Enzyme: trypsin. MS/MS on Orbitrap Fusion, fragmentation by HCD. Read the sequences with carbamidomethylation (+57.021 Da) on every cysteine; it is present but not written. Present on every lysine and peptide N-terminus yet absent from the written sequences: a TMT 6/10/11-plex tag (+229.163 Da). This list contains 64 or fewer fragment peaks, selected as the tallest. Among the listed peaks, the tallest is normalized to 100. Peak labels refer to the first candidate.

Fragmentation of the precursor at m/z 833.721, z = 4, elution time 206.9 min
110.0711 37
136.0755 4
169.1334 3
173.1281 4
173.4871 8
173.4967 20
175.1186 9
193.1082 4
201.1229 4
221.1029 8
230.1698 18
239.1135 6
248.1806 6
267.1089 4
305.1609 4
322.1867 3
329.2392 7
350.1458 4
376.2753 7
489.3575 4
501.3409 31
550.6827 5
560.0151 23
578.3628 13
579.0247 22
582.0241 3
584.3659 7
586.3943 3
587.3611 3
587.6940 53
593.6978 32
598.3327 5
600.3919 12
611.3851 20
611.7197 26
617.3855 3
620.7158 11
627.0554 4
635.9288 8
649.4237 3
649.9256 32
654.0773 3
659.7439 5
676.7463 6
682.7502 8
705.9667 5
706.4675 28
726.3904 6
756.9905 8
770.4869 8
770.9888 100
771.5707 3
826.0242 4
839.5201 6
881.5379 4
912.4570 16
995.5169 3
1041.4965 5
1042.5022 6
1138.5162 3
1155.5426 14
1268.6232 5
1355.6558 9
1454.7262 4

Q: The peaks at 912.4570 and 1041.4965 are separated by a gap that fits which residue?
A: The gap equals 129.0395 and corresponds to glutamate (E), which has a residue mass of 129.0426.

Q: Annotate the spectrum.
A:
  175.1186 y1 +R
  322.1867 y2 +F
  598.3327 y4 +YL
  726.3904 y5 +Q
  912.4570 y7 +GE
  1041.4965 y8 +E
  1155.5426 y9 +N
  1268.6232 y10 +L
  1355.6558 y11 +S
  1454.7262 y12 +V
  329.2392 b1 +V
  501.3409 b5++
  600.3919 b7++ +PT
  649.9256 b8++ +V
  706.4675 b9++ +L
  770.9888 b10++ +E
  839.5201 b11++ +H
  560.0151 b11+++
  593.6978 b12+++ +T
  659.7439 b14+++ +VV
  305.1609 y2-NH3
  1138.5162 y9-NH3
  173.1281 int TV-CO
  201.1229 int TV
  221.1029 int HT-H2O
  239.1135 int HT
  267.1089 int EH
  110.0711 immonium H
  136.0755 immonium Y
  230.1698 intact tag
  1042.5022 y8 isotope

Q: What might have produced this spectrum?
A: VTTLKPTVLEHTVVSLNEGEQYLFR - very high, 99%

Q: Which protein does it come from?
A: Titin (A0A480SN35), residues 24459 to 24483; the same sequence is also encoded elsewhere (other genes: 18).

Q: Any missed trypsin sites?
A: No.

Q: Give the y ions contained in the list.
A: y1, y2, y4, y5, y7, y8, y9, y10, y11 and y12.

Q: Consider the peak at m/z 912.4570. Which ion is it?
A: Peak m/z 912.4570 -> y7: the last 7 residues (GEQYLFR), charge 1+.